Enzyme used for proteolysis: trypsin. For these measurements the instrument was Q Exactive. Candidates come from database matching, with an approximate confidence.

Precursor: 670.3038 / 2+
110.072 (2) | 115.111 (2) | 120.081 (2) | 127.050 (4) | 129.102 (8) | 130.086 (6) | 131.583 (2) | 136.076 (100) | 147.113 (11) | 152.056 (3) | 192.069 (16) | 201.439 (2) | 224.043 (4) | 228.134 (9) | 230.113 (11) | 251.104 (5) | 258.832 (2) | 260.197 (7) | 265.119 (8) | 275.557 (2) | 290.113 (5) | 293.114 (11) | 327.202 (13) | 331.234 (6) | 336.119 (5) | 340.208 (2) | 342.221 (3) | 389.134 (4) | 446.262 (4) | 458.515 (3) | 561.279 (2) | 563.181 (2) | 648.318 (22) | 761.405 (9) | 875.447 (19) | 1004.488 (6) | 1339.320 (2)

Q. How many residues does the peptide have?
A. It contains 12 residues.

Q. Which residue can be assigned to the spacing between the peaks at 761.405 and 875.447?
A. Spacing 114.042 -> asparagine (N), residue mass 114.043.

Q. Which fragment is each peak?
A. 129.10 is y1-H2O | 130.09 is y1-NH3 | 136.08 is immonium Y | 147.11 is y1 | 228.13 is internal NL | 260.20 is y2 | 265.12 is internal YE-CO | 293.11 is internal YE | 331.23 is y3 | 336.12 is b3 | 446.26 is y4 | 648.32 is y6 | 761.41 is y7 | 875.45 is y8 | 1004.49 is y9

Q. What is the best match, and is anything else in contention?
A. GDYENLSDDALK
Certainty: very high

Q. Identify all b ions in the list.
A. b3.

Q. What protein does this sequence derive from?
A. Protein translocase subunit SecA (secA, P28366), residues 31 to 42.

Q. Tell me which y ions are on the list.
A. y1, y2, y3, y4, y6, y7, y8 and y9.